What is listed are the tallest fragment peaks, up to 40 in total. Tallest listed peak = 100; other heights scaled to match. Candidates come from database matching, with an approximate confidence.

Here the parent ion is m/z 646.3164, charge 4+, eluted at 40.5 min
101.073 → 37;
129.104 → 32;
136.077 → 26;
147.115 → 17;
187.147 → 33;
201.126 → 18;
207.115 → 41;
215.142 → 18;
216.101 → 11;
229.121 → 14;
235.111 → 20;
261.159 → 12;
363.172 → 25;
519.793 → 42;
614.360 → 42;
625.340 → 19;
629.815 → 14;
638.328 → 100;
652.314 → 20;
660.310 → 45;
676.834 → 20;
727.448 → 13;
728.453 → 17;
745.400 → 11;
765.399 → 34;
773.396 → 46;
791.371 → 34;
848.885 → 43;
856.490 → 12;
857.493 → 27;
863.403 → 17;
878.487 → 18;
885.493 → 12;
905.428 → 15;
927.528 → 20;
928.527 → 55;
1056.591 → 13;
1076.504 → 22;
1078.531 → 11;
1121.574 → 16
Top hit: MDKGDIIIDGGN[+0.9840]SNYKDNLEQNK (prob. 80%) or MDKGDIIIDGGNSN[+0.9840]YKDNLEQNK (prob. 5%)
The doubt is over which residue is modified.
Protein: Decarboxylating 6-phosphogluconate dehydrogenase (gnd, A0AB35G114)
Residues: 86-108
Interpreted peaks (first sequence):
101.073 Imm-Q
129.104 y1-H2O
136.077 Imm-Y
147.115 y1
261.159 y2
660.310 b6
676.834 y11++
745.400 y6
773.396 b7
791.371 y14++
848.885 y15++
905.428 y16++

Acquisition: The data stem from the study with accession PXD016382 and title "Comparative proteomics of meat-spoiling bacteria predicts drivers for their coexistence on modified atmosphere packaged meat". Sample details: material: bacterial cells; medium: meat simulation medium; time: exponential growth phase. Enzymatic digestion was performed using trypsin. Acquisition: HCD on Q Exactive HF-X.